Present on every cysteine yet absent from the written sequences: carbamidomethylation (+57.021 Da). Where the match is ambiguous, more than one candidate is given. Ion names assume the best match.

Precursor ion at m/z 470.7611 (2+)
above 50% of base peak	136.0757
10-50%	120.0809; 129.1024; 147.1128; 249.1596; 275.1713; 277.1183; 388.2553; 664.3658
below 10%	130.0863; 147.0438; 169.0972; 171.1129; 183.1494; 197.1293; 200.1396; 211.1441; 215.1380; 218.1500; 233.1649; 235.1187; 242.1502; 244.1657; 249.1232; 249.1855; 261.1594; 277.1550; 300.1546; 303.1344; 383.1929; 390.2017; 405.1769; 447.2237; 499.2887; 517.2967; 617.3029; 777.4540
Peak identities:
136.0757 → imm. Y
249.1596 → a(2)
388.2553 → y(4)
275.1713 → y(3)
120.0809 → imm. F
664.3658 → y(6)
277.1183 → int. FE
147.1128 → y(1)
129.1024 → y(1)-H2O
249.1232 → int. FE-CO
130.0863 → y(1)-NH3
517.2967 → y(5)
218.1500 → y(2)
777.4540 → y(7)
233.1649 → int. LF-CO
261.1594 → int. LF
390.2017 → int. LFE
277.1550 → b(2)
171.1129 → int. IG
499.2887 → y(5)-H2O
242.1502 → int. IGA
447.2237 → int. FEIG
200.1396 → y(2)-H2O
300.1546 → int. EIG
Peptide: YLFEIGAK
Confidence: almost certain
PTMs: none
Mass error: +1.1 ppm
Protein: Ferritin (TDE_0449, Q73QJ4)
Location: 59-66
Organism: Treponema denticola
Precursor neutral mass: 939.508 Da
Residues the ladder does not order: none

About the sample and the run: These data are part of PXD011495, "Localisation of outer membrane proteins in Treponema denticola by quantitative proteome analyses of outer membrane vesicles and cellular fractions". The biological material was derived from Treponema denticola ATCC 35405. Experimental condition: strain: ATCC 35405. Peptides were generated by digestion with trypsin. Which instrument? Q Exactive.